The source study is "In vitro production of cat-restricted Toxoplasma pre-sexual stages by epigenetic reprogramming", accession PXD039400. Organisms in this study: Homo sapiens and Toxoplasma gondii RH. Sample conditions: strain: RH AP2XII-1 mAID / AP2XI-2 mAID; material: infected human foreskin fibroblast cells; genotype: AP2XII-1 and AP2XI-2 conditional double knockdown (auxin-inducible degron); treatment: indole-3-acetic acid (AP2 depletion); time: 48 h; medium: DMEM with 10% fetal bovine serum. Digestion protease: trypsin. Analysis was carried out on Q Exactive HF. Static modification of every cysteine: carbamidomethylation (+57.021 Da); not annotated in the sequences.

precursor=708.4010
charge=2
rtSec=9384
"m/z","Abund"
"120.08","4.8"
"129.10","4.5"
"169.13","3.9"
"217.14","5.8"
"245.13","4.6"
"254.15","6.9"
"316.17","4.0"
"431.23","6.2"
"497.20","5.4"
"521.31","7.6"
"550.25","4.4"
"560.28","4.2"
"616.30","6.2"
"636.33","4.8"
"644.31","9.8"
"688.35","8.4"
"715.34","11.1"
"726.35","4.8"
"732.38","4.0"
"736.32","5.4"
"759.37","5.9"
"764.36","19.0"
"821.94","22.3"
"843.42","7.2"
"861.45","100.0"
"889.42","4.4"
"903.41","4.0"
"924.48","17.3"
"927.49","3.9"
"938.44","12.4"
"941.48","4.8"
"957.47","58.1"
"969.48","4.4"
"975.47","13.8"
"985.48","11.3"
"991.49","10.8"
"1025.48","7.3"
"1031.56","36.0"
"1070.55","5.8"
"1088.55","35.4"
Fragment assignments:
mz,ion
120.08,imm(F)
129.10,y1-H2O
254.15,b3-H2O
431.23,y8^2+
521.31,y5
636.33,y6
644.31,int PQDFGV
843.42,y8-H2O
861.45,y8
1031.56,y10
Putative peptide: LTGIGLPQDFGVAK
How sure: fairly confident
Modified residues: none; Formula: C65H106N16O19; Calculated monoisotopic mass: 1414.7820 Da; Bond coverage: 4 of 13; Residues the ladder does not order: L1-I4, G5-L6, P7-Q8, F10-K14